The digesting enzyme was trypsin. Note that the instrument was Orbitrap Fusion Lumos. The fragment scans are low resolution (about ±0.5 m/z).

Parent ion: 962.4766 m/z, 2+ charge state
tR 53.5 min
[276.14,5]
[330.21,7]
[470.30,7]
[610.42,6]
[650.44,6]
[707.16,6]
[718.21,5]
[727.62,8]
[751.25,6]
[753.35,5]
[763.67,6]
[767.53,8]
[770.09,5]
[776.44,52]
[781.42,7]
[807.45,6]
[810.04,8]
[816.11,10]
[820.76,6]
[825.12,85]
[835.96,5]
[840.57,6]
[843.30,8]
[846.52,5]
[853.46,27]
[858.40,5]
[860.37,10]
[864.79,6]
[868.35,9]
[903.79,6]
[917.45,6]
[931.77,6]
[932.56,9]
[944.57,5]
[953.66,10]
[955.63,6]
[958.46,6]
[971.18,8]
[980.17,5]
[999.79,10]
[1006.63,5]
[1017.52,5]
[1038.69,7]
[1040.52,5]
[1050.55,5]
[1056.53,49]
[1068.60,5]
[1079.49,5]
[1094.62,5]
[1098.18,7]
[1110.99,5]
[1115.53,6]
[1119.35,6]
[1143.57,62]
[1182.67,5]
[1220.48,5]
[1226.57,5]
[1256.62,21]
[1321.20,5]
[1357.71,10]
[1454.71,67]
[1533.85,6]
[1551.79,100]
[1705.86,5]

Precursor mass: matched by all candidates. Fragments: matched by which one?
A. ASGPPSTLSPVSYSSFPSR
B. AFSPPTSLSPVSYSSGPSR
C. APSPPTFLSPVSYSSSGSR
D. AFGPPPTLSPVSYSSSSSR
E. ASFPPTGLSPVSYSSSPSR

D.

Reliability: very strong
Identified fragments:
b3+: 276.14
b5+: 470.30
y6+: 610.42
b7-H2O+: 650.44
a8+: 753.35
y15-H2O++: 767.53
y15++: 776.44
b8+: 781.42
y16-H2O++: 816.11
y16++: 825.12
a9+: 840.57
y8-NH3+: 843.30
y17++: 853.46
y8+: 860.37
b9+: 868.35
precursor-H2O++: 953.66
y10+: 1056.53
y11+: 1143.57
y12+: 1256.62
y13+: 1357.71
y14+: 1454.71
y15-H2O+: 1533.85
y15+: 1551.79
y17+: 1705.86